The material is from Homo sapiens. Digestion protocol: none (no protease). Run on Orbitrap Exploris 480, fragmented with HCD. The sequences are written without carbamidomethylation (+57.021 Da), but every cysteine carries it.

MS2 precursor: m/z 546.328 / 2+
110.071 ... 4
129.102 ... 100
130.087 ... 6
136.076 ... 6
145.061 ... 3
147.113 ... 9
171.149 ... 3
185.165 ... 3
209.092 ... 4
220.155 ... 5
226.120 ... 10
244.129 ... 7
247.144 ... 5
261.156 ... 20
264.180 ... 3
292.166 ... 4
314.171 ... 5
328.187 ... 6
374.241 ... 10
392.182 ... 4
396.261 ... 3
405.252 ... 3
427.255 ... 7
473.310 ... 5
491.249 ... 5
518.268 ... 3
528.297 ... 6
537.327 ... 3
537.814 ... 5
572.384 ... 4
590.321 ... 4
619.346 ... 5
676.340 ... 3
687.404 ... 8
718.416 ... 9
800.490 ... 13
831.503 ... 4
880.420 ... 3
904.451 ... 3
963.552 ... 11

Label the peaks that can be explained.
147.113	y1 +K
261.156	y2 +N
374.241	y3 +I
473.310	y4 +V
572.384	y5 +V
687.404	y6 +D
800.490	y7 +I
963.552	y8 +Y
292.166	b2 +KY
405.252	b3 +I
619.346	b5 +DV
718.416	b6 +V
831.503	b7 +I
129.102	y1-H2O
130.087	y1-NH3
244.129	y2-NH3
537.327	precursor-H2O++
537.814	precursor-NH3++
314.171	int(DVV)
328.187	int(IDV)
392.182	int(YID)
427.255	int(IDVV)
491.249	int(YIDV)
136.076	imm. Y

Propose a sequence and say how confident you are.
KYIDVVINK
Confidence: confident, 99%

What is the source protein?
KH domain-containing, RNA-binding, signal transduction-associated protein 3 (KHDRBS3, O75525), residues 44 to 52.

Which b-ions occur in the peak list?
b2, b3, b5, b6 and b7.

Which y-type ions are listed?
y1, y2, y3, y4, y5, y6, y7 and y8.